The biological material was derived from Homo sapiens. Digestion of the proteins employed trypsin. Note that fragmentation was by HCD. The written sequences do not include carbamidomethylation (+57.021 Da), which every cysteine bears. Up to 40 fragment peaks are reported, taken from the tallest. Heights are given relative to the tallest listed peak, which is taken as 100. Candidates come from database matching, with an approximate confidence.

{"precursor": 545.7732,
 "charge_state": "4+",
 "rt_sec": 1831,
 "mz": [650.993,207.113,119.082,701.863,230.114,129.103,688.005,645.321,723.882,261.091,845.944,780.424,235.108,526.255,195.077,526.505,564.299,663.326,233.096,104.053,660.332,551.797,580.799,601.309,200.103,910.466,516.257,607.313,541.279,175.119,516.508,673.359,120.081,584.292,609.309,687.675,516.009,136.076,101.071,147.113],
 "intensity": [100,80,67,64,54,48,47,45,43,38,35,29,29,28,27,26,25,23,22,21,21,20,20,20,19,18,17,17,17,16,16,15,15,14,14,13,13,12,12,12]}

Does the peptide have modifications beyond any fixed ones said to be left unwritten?
The answer is no.

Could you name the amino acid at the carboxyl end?
The residue is arginine (R).

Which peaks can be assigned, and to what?
175.119 -> y1 +R, 660.332 -> y5, 551.797 -> y9++, 609.309 -> y10++ +D, 673.359 -> y11++ +K, 723.882 -> y12++ +T, 780.424 -> y13++ +L, 845.944 -> y14++ +M, 564.299 -> y14+++, 910.466 -> y15++ +E, 607.313 -> y15+++, 650.993 -> y16+++ +M, 230.114 -> b2 +TQ, 101.071 -> imm Q, 104.053 -> imm M

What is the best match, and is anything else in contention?
  TQMEMLTKDKADKDEQIR: 99%

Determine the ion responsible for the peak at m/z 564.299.
The signal at m/z 564.299 corresponds to y14+++, namely the last 14 residues (MLTKDKADKDEQIR), charge 3+.

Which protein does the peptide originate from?
DNA repair protein RAD50 (RAD50, Q92878), residues 536 to 553.

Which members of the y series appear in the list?
y1, y5, y9, y10, y11, y12, y13, y14, y15 and y16.